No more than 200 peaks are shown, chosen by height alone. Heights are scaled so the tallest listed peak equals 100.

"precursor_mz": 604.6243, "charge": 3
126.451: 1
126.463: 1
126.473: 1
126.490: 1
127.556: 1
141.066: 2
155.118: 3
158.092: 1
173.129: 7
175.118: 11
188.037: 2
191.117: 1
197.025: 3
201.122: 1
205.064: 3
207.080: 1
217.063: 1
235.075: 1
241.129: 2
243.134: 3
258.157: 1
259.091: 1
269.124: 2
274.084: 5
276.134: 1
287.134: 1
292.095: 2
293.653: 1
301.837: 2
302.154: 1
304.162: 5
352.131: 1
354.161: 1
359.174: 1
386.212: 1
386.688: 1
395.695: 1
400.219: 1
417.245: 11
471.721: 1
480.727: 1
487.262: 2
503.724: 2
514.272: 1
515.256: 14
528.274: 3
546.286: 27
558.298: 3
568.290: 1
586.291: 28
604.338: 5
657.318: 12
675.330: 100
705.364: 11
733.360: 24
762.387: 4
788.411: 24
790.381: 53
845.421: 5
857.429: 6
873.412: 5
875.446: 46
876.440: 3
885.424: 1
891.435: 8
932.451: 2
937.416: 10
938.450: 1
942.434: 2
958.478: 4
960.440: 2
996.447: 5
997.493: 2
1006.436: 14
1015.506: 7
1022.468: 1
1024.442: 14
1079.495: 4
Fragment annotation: 175.12 -> y1, 304.16 -> y2, 417.25 -> y3, 546.29 -> y4, 675.33 -> y5, 788.41 -> y6, 875.45 -> y7, 1022.47 -> y8, 1079.50 -> y9, 258.16 -> b2, 386.21 -> b3, 515.26 -> b4, 586.29 -> b5, 293.65 -> b5 2+, 733.36 -> b6, 790.38 -> b7, 395.70 -> b7 2+, 937.42 -> b8, 1024.44 -> b9, 158.09 -> y1-NH3, 287.13 -> y2-NH3, 400.22 -> y3-NH3, 528.27 -> y4-H2O, 657.32 -> y5-H2O, 857.43 -> y7-H2O, 958.48 -> y8-CH4SO, 1015.51 -> y9-CH4SO, 241.13 -> b2-NH3, 568.29 -> b5-H2O, 386.69 -> b7-H2O 2+, 873.41 -> b8-CH4SO, 1006.44 -> b9-H2O, 503.72 -> b9-H2O 2+, 487.26 -> a4, 558.30 -> a5, 705.36 -> a6, 762.39 -> a7, 996.45 -> a9, 173.13 -> internal SI-CO, 201.12 -> internal SI, 205.06 -> internal GM[Oxidation], 207.08 -> internal M[Oxidation]S-CO, 217.06 -> internal M[Oxidation]S-H2O, 235.08 -> internal M[Oxidation]S, 243.13 -> internal IE, 259.09 -> internal EE, 274.08 -> internal GM[Oxidation]S-H2O, 276.13 -> internal AFG, 292.10 -> internal GM[Oxidation]S, 352.13 -> internal FGM[Oxidation]
Putative peptide: TRQEAFGM[Oxidation]SIEELER
Probability: 99%
Precursor mass error: -0.5 ppm
Intensity explained: 90%
Bonds covered: 13 of 14
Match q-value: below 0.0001
From protein: GST N-terminal domain-containing protein (SMACR_00542, A0A8S9A122)
Location: 151-165
Organism: Sordaria macrospora
Residues whose order the peaks leave open: T1-R2

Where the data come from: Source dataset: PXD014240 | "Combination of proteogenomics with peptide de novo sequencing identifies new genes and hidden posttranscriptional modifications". In terms of species, the sample is from Sordaria macrospora. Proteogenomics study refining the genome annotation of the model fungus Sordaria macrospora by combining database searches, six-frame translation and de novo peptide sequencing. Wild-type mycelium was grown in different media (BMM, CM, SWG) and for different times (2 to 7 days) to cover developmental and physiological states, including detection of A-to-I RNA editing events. Experimental condition: strain: R19027 (wild type); genotype: wild type; genome: PRJNA391581; material: mycelium; time: 7 days; medium: BMM liquid medium; method: trypsin digestion, pH 8. Digestion: trypsin.